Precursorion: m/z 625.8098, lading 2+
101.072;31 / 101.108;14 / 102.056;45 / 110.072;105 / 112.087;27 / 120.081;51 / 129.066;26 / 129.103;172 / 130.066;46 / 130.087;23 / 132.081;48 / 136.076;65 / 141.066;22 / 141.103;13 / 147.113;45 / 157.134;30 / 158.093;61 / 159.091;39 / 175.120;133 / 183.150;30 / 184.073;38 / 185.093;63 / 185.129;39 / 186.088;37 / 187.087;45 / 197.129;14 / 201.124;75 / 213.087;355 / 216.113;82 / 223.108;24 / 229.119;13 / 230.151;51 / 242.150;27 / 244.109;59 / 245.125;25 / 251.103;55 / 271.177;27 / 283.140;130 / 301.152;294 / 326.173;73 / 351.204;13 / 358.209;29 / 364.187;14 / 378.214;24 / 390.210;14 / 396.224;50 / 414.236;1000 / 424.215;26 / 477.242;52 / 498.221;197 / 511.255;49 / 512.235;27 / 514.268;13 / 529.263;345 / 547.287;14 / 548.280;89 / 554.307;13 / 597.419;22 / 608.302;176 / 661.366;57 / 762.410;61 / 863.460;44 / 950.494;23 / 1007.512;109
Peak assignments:
y1 175.120
y4 390.210
y5 477.242
y6 548.280
y7 661.366
y8 762.410
y9 863.460
y10 950.494
y11 1007.512
b2 244.109
y1-NH3 158.093
a2 216.113
Imm-R-NH3 112.087
Imm-W 159.091
Call: GWGSTTLASSAGR
Conf.: 99%
Calculated mass: 1249.6051 Da
Mass error: -0.1 ppm
Explained intensity: 17%
Bond coverage: 9 of 12
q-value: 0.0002
Measured neutral mass: 1249.605 Da

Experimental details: Species of origin: Neurospora crassa. The study asks how Neurospora crassa changes protein phosphorylation in the first minutes after sensing plant cell wall-related sugars. Sucrose-grown wild-type mycelium was starved briefly, then shifted for 2 min to D-galacturonic acid plus L-rhamnose, D-glucose, D-xylose, cellobiose or glucomannodextrins, or kept for 1 h without carbon, with 4 biological replicates. Global proteome and IMAC-enriched phosphoproteome were measured label-free. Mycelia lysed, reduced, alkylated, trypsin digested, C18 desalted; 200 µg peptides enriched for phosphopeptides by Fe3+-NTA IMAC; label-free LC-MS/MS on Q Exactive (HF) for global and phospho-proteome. Sample details: strain: FGSC 2489; genotype: wild type; medium: Vogel's salts, pre-grown on 2% sucrose; treatment: D-xylose; dose: 2 mM; time: 2 minute. Cleaved with trypsin.